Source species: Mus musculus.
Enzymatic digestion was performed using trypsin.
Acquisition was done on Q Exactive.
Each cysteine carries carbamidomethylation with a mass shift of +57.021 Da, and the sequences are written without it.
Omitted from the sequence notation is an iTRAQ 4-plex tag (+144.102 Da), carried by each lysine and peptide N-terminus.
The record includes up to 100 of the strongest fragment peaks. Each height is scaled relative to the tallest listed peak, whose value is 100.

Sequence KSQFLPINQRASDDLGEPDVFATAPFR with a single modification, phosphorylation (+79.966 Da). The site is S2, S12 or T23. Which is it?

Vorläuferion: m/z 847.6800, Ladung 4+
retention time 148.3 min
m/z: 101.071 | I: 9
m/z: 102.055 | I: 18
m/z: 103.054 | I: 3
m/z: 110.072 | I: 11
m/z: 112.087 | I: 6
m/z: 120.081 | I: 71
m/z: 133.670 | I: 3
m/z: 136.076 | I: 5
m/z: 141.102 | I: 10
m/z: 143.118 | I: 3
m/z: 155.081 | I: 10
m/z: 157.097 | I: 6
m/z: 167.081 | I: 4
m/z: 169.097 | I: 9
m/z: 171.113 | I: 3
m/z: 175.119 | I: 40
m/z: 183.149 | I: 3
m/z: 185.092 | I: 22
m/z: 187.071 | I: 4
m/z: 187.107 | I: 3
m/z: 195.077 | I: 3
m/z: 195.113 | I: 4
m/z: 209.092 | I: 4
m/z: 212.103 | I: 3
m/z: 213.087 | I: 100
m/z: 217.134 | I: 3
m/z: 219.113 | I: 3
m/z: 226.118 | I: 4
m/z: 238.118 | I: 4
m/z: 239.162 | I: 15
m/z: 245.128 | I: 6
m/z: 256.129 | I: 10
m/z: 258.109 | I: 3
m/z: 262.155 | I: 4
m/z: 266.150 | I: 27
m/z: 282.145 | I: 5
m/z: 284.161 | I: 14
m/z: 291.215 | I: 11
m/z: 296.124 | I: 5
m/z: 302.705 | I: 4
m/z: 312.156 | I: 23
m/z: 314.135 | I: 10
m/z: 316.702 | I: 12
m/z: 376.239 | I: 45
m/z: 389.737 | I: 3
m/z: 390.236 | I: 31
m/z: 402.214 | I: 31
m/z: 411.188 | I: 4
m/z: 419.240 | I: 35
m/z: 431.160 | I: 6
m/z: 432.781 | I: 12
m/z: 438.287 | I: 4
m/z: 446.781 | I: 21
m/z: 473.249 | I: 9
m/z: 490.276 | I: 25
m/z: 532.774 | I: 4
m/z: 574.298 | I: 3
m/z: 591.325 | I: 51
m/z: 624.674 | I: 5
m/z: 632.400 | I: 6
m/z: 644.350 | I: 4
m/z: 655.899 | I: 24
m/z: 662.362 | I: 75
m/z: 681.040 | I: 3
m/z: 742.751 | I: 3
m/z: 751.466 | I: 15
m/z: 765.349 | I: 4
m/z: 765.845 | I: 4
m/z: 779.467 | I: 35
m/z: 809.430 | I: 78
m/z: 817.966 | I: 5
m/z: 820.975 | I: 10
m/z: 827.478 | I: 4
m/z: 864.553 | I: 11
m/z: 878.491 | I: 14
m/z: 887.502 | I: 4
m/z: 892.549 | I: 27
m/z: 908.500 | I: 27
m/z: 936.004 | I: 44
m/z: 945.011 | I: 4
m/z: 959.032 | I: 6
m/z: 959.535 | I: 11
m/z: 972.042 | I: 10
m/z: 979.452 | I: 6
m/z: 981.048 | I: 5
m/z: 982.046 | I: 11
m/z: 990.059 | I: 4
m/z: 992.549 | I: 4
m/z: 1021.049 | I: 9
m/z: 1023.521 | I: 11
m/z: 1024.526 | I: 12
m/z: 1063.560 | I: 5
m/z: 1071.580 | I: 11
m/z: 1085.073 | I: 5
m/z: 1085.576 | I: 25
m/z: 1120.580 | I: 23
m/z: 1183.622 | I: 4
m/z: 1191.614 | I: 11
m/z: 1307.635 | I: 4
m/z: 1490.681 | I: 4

S12, not S2, is consistent with b4²⁺ at 390.236, b4 at 779.467 and b5 at 892.549. ion(s): y5 at 591.325, y6 at 662.362 and y7 at 809.430 | fits: S12 | does not fit: T23. Site assignment: S12 (KSQFLPINQRAS[Phospho]DDLGEPDVFATAPFR).

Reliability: secure, 98%
Annotation: 175.119 y1, 419.240 y3, 490.276 y4, 591.325 y5, 662.362 y6, 809.430 y7, 908.500 y8, 1023.521 y9, 1120.580 y10, 632.400 b3, 316.702 b3²⁺, 779.467 b4, 390.236 b4²⁺, 892.549 b5, 446.781 b5²⁺, 402.214 y3-NH3, 473.249 y4-NH3, 574.298 y5-NH3, 644.350 y6-H2O, 820.975 b12-H3PO4²⁺, 878.491 b13-H3PO4²⁺, 936.004 b14-H3PO4²⁺, 992.549 b15-H3PO4²⁺, 1021.049 b16-H3PO4²⁺, 1085.576 b17-H3PO4²⁺, 1191.614 b19-H3PO4²⁺, 751.466 a4, 864.553 a5, 141.102 internal-AP-CO, 143.118 internal-LG-CO, 169.097 internal-AP, 171.113 internal-LG, 185.092 internal-PD-CO, 187.071 internal-GE, 213.087 internal-PD, 217.134 internal-PF-CO, 219.113 internal-FA, 245.128 internal-PF, 312.156 internal-PDV, 101.071 imm. Q, 102.055 imm. E, 112.087 imm. R-NH3, 120.081 imm. F, 1024.526 y9+i